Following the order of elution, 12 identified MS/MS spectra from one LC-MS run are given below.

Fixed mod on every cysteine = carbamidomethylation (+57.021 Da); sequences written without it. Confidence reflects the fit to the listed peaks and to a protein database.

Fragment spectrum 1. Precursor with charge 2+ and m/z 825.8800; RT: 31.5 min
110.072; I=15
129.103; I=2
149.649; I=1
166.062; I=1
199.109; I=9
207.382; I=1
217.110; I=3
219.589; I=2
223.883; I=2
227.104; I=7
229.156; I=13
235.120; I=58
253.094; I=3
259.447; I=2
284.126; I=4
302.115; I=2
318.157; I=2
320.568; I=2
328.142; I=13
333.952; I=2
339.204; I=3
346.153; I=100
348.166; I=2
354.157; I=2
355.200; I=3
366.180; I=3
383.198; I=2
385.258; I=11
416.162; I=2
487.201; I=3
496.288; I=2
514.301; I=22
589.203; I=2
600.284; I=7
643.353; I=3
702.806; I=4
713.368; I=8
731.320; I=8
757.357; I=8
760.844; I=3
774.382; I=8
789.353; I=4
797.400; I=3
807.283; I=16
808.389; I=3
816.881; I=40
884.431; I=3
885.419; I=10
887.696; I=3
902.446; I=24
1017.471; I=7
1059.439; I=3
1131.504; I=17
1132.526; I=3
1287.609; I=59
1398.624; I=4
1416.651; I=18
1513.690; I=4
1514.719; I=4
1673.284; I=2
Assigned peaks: 229.156: y2 | 385.258: y3 | 514.301: y4 | 774.382: y6 | 902.446: y7 | 1017.471: y8 | 1287.609: y11 | 1416.651: y12 | 1513.690: y13 | 757.357: y13(2+) | 235.120: b2 | 496.288: y4-H2O | 884.431: y7-H2O | 885.419: y7-NH3 | 217.110: b2-H2O | 346.153: b3-H2O | 731.320: b7-H2O | 702.806: b12-H2O(2+) | 816.881: parent-H2O(2+) | 199.109: internal-PE-CO | 227.104: internal-PE | 284.126: internal-PEG | 383.198: internal-PEGV | 110.072: immonium H
Proposed sequence: HPEGVNDQMEERPI
Estimated probability: 90%
Close rivals: none in contention

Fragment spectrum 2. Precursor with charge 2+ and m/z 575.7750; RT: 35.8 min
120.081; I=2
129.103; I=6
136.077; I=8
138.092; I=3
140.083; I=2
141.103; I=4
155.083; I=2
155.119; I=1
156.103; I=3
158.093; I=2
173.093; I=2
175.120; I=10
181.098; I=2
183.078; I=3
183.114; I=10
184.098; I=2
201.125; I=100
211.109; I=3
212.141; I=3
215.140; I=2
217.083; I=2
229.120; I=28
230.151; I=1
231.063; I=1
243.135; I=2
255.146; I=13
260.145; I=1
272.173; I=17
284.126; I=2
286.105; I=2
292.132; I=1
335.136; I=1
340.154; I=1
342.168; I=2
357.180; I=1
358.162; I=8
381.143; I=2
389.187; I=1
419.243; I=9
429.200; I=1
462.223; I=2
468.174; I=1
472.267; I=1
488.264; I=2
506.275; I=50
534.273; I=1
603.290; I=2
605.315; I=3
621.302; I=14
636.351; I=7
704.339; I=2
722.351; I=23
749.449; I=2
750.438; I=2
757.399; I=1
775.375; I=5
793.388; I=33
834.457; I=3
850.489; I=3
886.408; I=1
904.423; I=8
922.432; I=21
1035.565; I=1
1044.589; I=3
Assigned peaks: 175.120: y1 | 272.173: y2 | 419.243: y3 | 506.275: y4 | 621.302: y5 | 722.351: y6 | 793.388: y7 | 922.432: y8 | 229.120: b2 | 358.162: b3 | 429.200: b4 | 158.093: y1-NH3 | 255.146: y2-NH3 | 488.264: y4-H2O | 603.290: y5-H2O | 704.339: y6-H2O | 775.375: y7-H2O | 904.423: y8-H2O | 211.109: b2-H2O | 340.154: b3-H2O | 201.125: a2 | 155.083: internal-AT-H2O | 173.093: internal-AT | 215.140: internal-LE-CO | 217.083: internal-TD | 243.135: internal-LE | 120.081: immonium F
Proposed sequence: DLEATDSFPR
Estimated probability: 99%
Close rivals: none in contention

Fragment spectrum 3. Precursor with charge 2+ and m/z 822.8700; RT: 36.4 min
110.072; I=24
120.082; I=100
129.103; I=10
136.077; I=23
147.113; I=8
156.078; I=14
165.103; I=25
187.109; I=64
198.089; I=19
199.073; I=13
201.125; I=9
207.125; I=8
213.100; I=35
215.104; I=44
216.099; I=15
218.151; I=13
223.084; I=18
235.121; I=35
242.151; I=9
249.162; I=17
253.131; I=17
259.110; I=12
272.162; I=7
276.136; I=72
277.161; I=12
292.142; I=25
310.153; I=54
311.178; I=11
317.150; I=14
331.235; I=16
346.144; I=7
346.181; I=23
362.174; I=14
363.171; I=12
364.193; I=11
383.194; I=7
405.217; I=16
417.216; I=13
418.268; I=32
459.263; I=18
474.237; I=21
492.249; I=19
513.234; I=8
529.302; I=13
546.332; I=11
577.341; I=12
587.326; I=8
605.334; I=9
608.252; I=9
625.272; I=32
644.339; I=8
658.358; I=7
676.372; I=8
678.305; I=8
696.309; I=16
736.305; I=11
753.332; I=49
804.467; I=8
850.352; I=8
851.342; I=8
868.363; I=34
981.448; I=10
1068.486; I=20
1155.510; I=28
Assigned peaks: 213.100: y2 | 310.153: y3 | 625.272: y6 | 696.309: y7 | 753.332: y8 | 868.363: y9 | 981.448: y10 | 1068.486: y11 | 1155.510: y12 | 215.104: b2 | 362.174: b3 | 292.142: y3-H2O | 608.252: y6-NH3 | 678.305: y7-H2O | 736.305: y8-NH3 | 850.352: y9-H2O | 187.109: a2 | 198.089: internal-QS-H2O | 201.125: internal-SL | 207.125: internal-PH-CO | 216.099: internal-QS | 235.121: internal-PH | 276.136: internal-FQ | 363.171: internal-FQS | 110.072: immonium H | 120.082: immonium F
Proposed sequence: DVFQSSLDGASNNPHG
Estimated probability: 99%
Close rivals: none in contention

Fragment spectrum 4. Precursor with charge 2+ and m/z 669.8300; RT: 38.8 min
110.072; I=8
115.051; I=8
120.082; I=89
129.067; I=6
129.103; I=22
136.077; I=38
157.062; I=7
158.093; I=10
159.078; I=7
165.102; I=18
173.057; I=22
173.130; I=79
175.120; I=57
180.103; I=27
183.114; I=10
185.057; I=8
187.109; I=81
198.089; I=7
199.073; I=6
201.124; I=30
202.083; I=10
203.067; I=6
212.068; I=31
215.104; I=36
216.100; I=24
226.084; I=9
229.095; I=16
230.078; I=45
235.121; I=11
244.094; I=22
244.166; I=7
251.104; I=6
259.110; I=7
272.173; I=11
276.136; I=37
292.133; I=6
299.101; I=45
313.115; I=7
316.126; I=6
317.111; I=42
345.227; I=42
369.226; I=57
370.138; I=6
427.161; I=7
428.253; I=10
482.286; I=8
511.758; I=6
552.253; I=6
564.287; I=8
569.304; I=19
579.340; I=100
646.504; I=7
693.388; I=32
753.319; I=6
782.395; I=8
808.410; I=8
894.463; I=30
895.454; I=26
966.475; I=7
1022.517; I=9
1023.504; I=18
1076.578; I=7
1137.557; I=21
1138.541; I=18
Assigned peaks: 175.120: y1 | 345.227: y3 | 482.286: y4 | 579.340: y5 | 693.388: y6 | 808.410: y7 | 895.454: y8 | 966.475: y9 | 1023.504: y10 | 1138.541: y11 | 201.124: b2 | 158.093: y1-NH3 | 183.114: b2-H2O | 173.130: a2 | 198.089: internal-GAS-H2O | 216.100: internal-GAS | 244.094: internal-DGA | 299.101: internal-SN[+0.9840]N-H2O | 317.111: internal-SN[+0.9840]N | 110.072: immonium H
Proposed sequence: SLDGASN[+0.9840]NPHGLR
Estimated probability: 95%
Close rivals: none in contention

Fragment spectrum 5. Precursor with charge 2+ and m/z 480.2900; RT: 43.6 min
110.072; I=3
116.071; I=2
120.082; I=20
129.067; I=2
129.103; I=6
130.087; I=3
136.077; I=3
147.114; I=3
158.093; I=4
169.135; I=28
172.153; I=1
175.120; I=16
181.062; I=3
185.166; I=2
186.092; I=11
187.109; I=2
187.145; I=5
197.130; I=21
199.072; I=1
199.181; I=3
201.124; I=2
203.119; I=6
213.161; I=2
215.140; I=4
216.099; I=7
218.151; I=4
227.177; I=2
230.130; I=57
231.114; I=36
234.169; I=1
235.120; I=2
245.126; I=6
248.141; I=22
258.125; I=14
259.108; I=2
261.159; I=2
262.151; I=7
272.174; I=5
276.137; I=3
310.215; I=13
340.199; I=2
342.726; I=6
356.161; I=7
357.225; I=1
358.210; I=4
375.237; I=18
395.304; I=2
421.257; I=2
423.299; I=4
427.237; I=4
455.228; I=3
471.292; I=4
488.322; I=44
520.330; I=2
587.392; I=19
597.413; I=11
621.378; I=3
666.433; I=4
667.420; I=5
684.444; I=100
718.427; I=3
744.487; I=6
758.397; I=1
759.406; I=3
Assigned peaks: 175.120: y1 | 262.151: y2 | 375.237: y3 | 488.322: y4 | 587.392: y5 | 684.444: y6 | 342.726: y6(2+) | 276.137: b2 | 158.093: y1-NH3 | 245.126: y2-NH3 | 357.225: y3-H2O | 358.210: y3-NH3 | 471.292: y4-NH3 | 666.433: y6-H2O | 667.420: y6-NH3 | 258.125: b2-H2O | 259.108: b2-NH3 | 356.161: b3-NH3 | 455.228: b4-NH3 | 248.141: a2 | 169.135: internal-PV-CO | 185.166: internal-VI-CO | 197.130: internal-PV | 199.181: internal-IL-CO | 201.124: internal-LS | 213.161: internal-VI | 227.177: internal-IL | 310.215: internal-PVI | 423.299: internal-PVIL | 120.082: immonium F
Proposed sequence: QFPVILSR
Estimated probability: 99%
Close rivals: none in contention

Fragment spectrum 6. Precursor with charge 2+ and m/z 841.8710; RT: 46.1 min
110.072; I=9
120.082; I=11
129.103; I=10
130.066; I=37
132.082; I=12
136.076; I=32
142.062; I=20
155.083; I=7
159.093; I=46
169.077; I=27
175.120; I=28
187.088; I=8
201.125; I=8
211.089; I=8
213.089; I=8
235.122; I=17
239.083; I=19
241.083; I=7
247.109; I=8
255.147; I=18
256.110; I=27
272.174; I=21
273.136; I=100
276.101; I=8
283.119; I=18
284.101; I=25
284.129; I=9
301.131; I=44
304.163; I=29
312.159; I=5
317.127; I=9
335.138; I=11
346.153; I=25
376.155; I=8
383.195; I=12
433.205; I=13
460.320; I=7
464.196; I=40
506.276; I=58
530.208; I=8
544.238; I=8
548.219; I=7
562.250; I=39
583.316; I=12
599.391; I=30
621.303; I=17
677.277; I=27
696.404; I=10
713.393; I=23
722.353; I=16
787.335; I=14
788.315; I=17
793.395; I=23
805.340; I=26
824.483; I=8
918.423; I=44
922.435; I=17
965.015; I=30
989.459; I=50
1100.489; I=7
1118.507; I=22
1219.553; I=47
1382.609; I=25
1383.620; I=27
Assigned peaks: 175.120: y1 | 304.163: y2 | 433.205: y3 | 562.250: y4 | 677.277: y5 | 805.340: y6 | 918.423: y7 | 989.459: y8 | 1118.507: y9 | 1219.553: y10 | 1382.609: y11 | 301.131: b2 | 464.196: b3 | 544.238: y4-H2O | 787.335: y6-H2O | 788.315: y6-NH3 | 1100.489: y9-H2O | 283.119: b2-H2O | 284.101: b2-NH3 | 548.219: b4-NH3 | 273.136: a2 | 136.076: immonium Y | 159.093: immonium W | 1383.620: y11 13C
Proposed sequence: NWYTEALQDEEER
Estimated probability: 99%
Close rivals: none in contention

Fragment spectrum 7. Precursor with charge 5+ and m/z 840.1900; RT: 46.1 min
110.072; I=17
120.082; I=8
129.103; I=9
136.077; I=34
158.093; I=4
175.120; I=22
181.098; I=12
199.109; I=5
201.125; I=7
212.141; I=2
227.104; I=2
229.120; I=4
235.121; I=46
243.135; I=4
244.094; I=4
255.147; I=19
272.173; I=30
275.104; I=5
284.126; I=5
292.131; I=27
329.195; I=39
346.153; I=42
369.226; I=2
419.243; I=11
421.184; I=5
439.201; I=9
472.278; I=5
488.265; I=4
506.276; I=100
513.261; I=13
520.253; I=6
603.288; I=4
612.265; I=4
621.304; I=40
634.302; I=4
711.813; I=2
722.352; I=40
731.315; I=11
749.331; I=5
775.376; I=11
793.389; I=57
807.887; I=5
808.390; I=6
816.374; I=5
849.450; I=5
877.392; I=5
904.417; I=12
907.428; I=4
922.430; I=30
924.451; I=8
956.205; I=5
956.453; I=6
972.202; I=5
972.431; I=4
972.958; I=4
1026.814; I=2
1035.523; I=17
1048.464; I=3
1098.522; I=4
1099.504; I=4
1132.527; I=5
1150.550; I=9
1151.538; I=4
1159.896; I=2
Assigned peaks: 175.120: y1 | 272.173: y2 | 419.243: y3 | 506.276: y4 | 621.304: y5 | 722.352: y6 | 793.389: y7 | 922.430: y8 | 1035.523: y9 | 1150.550: y10 | 158.093: y1-NH3 | 255.147: y2-NH3 | 488.265: y4-H2O | 603.288: y5-H2O | 775.376: y7-H2O | 904.417: y8-H2O | 1132.527: y10-H2O | 284.126: b3-H2O | 199.109: internal-PE-CO | 201.125: internal-DL-CO | 227.104: internal-PE | 229.120: internal-DL | 235.121: internal-HP | 243.135: internal-LE | 244.094: internal-DQ | 421.184: internal-HPEG | 612.265: internal-PEGVND | 110.072: immonium H | 120.082: immonium F
Proposed sequence: [+42.0106]-TSATAASHTRHPEGVNDQMEERPICTQDLEATDSFPR
Estimated probability: 90%
Close rivals: none in contention

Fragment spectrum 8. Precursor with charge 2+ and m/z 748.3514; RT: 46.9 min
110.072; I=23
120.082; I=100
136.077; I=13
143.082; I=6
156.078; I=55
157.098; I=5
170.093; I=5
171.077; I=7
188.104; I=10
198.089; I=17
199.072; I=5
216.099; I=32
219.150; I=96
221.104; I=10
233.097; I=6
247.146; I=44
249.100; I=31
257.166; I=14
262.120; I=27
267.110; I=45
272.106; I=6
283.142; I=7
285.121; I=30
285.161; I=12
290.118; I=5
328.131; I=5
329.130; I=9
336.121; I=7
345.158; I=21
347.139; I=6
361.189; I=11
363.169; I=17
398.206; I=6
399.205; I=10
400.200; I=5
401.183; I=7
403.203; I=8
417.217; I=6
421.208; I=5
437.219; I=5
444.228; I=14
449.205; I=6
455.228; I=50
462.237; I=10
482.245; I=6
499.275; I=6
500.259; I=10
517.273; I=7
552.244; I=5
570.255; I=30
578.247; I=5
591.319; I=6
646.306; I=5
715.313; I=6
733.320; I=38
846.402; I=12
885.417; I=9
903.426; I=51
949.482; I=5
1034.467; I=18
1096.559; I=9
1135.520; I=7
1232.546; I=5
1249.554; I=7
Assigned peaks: 156.078: y1 | 285.121: y2 | 398.206: y3 | 455.228: y4 | 570.255: y5 | 733.320: y6 | 846.402: y7 | 903.426: y8 | 1034.467: y9 | 1135.520: y10 | 1249.554: y11 | 247.146: b2 | 361.189: b3 | 462.237: b4 | 267.110: y2-H2O | 437.219: y4-H2O | 552.244: y5-H2O | 715.313: y6-H2O | 885.417: y8-H2O | 444.228: b4-H2O | 219.150: a2 | 188.104: internal-NT-CO | 198.089: internal-NT-H2O | 216.099: internal-NT | 233.097: internal-TM | 262.120: internal-FN | 272.106: internal-TMG-H2O | 290.118: internal-TMG | 329.130: internal-NTM-H2O | 336.121: internal-YDG | 345.158: internal-FNT-H2O | 347.139: internal-NTM | 363.169: internal-FNT | 403.203: internal-TMGL | 449.205: internal-GLYD | 110.072: immonium H | 120.082: immonium F | 136.077: immonium Y
Proposed sequence: VFNTMGLYDGIEH
Estimated probability: 99%
Close rivals: none in contention

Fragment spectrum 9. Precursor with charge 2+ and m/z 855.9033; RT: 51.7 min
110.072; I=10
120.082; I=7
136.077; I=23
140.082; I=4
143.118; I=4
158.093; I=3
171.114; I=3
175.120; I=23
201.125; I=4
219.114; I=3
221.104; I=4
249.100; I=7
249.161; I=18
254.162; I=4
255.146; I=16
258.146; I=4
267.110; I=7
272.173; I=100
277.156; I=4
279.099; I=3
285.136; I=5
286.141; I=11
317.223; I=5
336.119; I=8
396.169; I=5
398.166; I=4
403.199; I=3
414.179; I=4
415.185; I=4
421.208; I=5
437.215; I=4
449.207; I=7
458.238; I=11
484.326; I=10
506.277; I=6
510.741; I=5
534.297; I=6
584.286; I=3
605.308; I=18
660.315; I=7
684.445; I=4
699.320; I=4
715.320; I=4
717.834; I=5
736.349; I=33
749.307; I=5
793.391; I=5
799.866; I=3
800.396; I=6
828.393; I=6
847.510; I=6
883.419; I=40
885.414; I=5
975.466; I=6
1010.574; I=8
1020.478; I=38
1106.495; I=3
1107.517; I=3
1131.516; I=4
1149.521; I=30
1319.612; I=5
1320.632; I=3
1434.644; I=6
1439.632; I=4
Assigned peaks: 175.120: y1 | 272.173: y2 | 458.238: y4 | 605.308: y5 | 736.349: y6 | 883.419: y7 | 1020.478: y8 | 510.741: y8(2+) | 1149.521: y9 | 660.315: y11(2+) | 1434.644: y12 | 717.834: y12(2+) | 277.156: b2 | 449.207: b4 | 828.393: b7 | 975.466: b8 | 1106.495: b9 | 1439.632: b12 | 158.093: y1-NH3 | 254.162: y2-H2O | 255.146: y2-NH3 | 1131.516: y9-H2O | 249.161: a2 | 421.208: a4 | 800.396: a7 | 143.118: internal-GI-CO | 171.114: internal-GI | 249.100: internal-EH-H2O | 267.110: internal-EH | 279.099: internal-YD | 285.136: internal-HF | 286.141: internal-DGI | 336.119: internal-YDG | 396.169: internal-EHF-H2O | 414.179: internal-EHF | 415.185: internal-DGIE | 437.215: internal-GIEH | 110.072: immonium H | 120.082: immonium F | 136.077: immonium Y
Proposed sequence: LYDGIEHFMFGEPR
Estimated probability: 99%
Close rivals: none in contention

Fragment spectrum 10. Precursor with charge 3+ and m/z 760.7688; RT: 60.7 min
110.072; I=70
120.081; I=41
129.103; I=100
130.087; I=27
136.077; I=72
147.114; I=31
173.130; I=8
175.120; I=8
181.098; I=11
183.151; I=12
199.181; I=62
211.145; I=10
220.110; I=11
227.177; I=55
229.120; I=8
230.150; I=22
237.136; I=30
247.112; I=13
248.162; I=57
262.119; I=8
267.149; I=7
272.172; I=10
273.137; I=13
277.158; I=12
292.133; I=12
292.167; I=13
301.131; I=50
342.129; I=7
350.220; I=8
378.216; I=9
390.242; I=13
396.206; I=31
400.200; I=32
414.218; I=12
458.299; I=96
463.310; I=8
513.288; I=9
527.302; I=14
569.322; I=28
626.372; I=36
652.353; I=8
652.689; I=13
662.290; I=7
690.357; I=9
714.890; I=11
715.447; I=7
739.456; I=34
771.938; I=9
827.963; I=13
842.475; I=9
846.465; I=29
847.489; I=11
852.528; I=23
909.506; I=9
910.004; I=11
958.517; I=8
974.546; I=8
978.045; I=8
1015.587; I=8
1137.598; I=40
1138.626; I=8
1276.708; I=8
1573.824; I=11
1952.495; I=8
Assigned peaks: 147.114: y1 | 248.162: y2 | 458.299: y4 | 715.447: y6 | 846.465: y7 | 974.546: y8 | 1137.598: y9 | 714.890: y11(2+) | 827.963: y13(2+) | 909.506: y14(2+) | 978.045: y15(2+) | 227.177: b2 | 463.310: b4 | 626.372: b5 | 739.456: b6 | 852.528: b7 | 1015.587: b8 | 847.489: b13(2+) | 129.103: y1-H2O | 130.087: y1-NH3 | 230.150: y2-H2O | 569.322: y5-H2O | 199.181: a2 | 183.151: internal-PI-CO | 211.145: internal-PI | 237.136: internal-VH | 273.137: internal-HY-CO | 277.158: internal-YL | 292.133: internal-YQ | 292.167: internal-YK | 301.131: internal-HY | 350.220: internal-LVH | 390.242: internal-YLL | 400.200: internal-VHY | 414.218: internal-HYL | 513.288: internal-LVHY | 527.302: internal-HYLL | 110.072: immonium H | 136.077: immonium Y | 910.004: y14(2+) 13C
Proposed sequence: ILVHYLLYKYQMKEPITK
Estimated probability: 99%
Close rivals: none in contention

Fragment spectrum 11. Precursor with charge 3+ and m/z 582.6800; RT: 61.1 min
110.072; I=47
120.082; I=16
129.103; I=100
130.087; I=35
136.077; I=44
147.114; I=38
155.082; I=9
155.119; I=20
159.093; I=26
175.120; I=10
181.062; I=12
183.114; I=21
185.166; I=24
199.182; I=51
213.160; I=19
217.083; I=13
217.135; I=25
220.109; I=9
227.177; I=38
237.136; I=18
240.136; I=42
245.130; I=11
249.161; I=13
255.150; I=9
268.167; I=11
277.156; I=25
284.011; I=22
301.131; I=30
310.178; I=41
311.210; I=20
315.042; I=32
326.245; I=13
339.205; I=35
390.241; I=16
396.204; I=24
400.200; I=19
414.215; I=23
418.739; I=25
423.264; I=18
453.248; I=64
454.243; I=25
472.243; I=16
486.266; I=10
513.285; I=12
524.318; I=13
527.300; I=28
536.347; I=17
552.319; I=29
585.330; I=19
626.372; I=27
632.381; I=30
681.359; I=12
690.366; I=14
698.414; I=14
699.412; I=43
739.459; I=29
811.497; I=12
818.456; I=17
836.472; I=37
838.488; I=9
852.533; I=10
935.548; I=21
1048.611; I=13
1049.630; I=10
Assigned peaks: 147.114: y1 | 310.178: y2 | 423.264: y3 | 536.347: y4 | 699.412: y5 | 836.472: y6 | 418.739: y6(2+) | 935.548: y7 | 472.243: b4 | 585.330: b5 | 698.414: b6 | 811.497: b7 | 524.318: b9(2+) | 129.103: y1-H2O | 130.087: y1-NH3 | 217.083: a2 | 326.245: internal-VII | 390.241: internal-YLL | 400.200: internal-VHY | 414.215: internal-HYL | 513.285: internal-LVHY | 527.300: internal-HYLL | 110.072: immonium H | 136.077: immonium Y
Proposed sequence: DEKVIILVHYLLYK
Estimated probability: 99%
Close rivals: none in contention

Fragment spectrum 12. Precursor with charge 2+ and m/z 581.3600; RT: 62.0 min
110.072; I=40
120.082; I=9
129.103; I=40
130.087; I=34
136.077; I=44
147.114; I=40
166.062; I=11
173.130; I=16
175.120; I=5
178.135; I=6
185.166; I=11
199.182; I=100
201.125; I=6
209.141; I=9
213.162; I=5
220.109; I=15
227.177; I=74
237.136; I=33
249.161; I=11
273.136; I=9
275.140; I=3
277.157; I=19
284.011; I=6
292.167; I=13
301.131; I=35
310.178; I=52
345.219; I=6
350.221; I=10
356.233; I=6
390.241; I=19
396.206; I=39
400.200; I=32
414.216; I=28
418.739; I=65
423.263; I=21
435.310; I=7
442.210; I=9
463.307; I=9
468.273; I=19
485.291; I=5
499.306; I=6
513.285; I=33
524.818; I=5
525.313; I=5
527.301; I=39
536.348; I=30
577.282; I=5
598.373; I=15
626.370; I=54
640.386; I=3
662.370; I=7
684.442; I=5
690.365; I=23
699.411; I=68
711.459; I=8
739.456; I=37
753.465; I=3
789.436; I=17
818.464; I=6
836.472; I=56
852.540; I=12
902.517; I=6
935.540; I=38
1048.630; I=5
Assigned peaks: 147.114: y1 | 310.178: y2 | 423.263: y3 | 536.348: y4 | 699.411: y5 | 836.472: y6 | 418.739: y6(2+) | 935.540: y7 | 468.273: y7(2+) | 1048.630: y8 | 524.818: y8(2+) | 227.177: b2 | 463.307: b4 | 626.370: b5 | 739.456: b6 | 852.540: b7 | 129.103: y1-H2O | 130.087: y1-NH3 | 292.167: y2-H2O | 499.306: b8-H2O(2+) | 199.182: a2 | 435.310: a4 | 598.373: a5 | 711.459: a6 | 185.166: internal-LV-CO | 209.141: internal-VH-CO | 213.162: internal-LV | 237.136: internal-VH | 249.161: internal-YL-CO | 273.136: internal-HY-CO | 277.157: internal-YL | 301.131: internal-HY | 350.221: internal-LVH | 390.241: internal-YLL | 400.200: internal-VHY | 414.216: internal-HYL | 513.285: internal-LVHY | 527.301: internal-HYLL | 110.072: immonium H | 136.077: immonium Y
Proposed sequence: ILVHYLLYK
Estimated probability: 99%
Close rivals: none in contention

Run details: The sample material stems from Homo sapiens. Peptide fragmentation: HCD.